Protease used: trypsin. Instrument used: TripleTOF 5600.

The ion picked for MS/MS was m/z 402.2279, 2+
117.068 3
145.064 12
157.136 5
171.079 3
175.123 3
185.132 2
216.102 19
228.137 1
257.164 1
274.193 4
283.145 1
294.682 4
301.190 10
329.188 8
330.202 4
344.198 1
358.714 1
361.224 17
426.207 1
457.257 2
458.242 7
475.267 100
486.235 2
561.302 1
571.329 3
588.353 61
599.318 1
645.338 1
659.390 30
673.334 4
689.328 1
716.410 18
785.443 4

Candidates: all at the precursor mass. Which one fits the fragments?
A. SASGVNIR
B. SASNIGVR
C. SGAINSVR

Selected: C, SGAINSVR. Matched b and y fragment ions: 1 for A, 2 for B and 10 for C.

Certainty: 0.99
Explained peaks:
- 175.12: y1
- 274.19: y2
- 361.22: y3
- 475.27: y4
- 588.35: y5
- 294.68: y5^2
- 659.39: y6
- 330.20: y6^2
- 716.41: y7
- 358.71: y7^2
- 145.06: b2
- 216.10: b3
- 329.19: b4
- 257.16: y2-17
- 344.20: y3-17
- 457.26: y4-18
- 458.24: y4-17
- 571.33: y5-17
- 426.21: b5-17
- 117.07: a2
- 301.19: a4
- 157.14: AI-28 internal
- 185.13: AI internal
- 228.14: IN internal